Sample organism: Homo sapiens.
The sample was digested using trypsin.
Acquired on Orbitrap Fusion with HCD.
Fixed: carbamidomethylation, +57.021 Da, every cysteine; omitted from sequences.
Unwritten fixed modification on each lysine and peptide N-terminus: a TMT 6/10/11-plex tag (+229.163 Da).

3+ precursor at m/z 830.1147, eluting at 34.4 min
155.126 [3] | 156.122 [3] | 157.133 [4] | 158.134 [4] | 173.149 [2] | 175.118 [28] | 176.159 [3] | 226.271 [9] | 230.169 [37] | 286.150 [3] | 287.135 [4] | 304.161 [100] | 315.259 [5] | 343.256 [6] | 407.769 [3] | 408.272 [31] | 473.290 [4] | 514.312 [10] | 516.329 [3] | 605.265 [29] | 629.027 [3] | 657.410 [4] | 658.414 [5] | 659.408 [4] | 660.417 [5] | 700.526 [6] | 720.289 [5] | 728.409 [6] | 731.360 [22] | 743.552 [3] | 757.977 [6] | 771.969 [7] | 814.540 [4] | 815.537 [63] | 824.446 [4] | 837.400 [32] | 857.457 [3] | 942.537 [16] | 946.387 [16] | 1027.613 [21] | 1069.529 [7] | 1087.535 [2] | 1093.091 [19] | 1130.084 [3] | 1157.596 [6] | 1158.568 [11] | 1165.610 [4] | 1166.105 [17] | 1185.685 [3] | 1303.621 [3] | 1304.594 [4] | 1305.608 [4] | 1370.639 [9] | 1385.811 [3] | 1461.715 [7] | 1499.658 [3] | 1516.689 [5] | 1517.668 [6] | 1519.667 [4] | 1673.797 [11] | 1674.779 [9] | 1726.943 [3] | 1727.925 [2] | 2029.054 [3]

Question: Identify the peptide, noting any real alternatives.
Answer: IKDPDASKPEDWDER [0.99]

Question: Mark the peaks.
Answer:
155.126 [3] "?" | 156.122 [3] "?" | 157.133 [4] "?" | 158.134 [4] "?" | 173.149 [2] "?" | 175.118 [28] "y1" | 176.159 [3] "?" | 226.271 [9] "?" | 230.169 [37] "cleaved tag" | 286.150 [3] "y2-H2O" | 287.135 [4] "y2-NH3" | 304.161 [100] "y2" | 315.259 [5] "a1" | 343.256 [6] "b1" | 407.769 [3] "?" | 408.272 [31] "b3 2+" | 473.290 [4] "int. KD" | 514.312 [10] "b5 2+" | 516.329 [3] "int. ASK" | 605.265 [29] "y4" | 629.027 [3] "?" | 657.410 [4] "?" | 658.414 [5] "?" | 659.408 [4] "?" | 660.417 [5] "?" | 700.526 [6] "?" | 720.289 [5] "y5" | 728.409 [6] "int. PDASK" | 731.360 [22] "y10 2+" | 743.552 [3] "?" | 757.977 [6] "?" | 771.969 [7] "b8 2+" | 814.540 [4] "?" | 815.537 [63] "b3" | 824.446 [4] "?" | 837.400 [32] "y12 2+" | 857.457 [3] "?" | 942.537 [16] "b11 2+" | 946.387 [16] "y7" | 1027.613 [21] "b5" | 1069.529 [7] "?" | 1087.535 [2] "?" | 1093.091 [19] "b13 2+" | 1130.084 [3] "?" | 1157.596 [6] "?" | 1158.568 [11] "?" | 1165.610 [4] "?" | 1166.105 [17] "?" | 1185.685 [3] "b7" | 1303.621 [3] "?" | 1304.594 [4] "?" | 1305.608 [4] "?" | 1370.639 [9] "?" | 1385.811 [3] "?" | 1461.715 [7] "y10" | 1499.658 [3] "?" | 1516.689 [5] "?" | 1517.668 [6] "?" | 1519.667 [4] "?" | 1673.797 [11] "y12" | 1674.779 [9] "?" | 1726.943 [3] "?" | 1727.925 [2] "?" | 2029.054 [3] "?"

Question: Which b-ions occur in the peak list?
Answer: b1, b3, b5, b7, b8, b11 and b13.

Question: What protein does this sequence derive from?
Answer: Calreticulin (CALR, P27797), residues 208 to 222.

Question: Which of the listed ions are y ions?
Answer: y1, y2, y4, y5, y7, y10 and y12.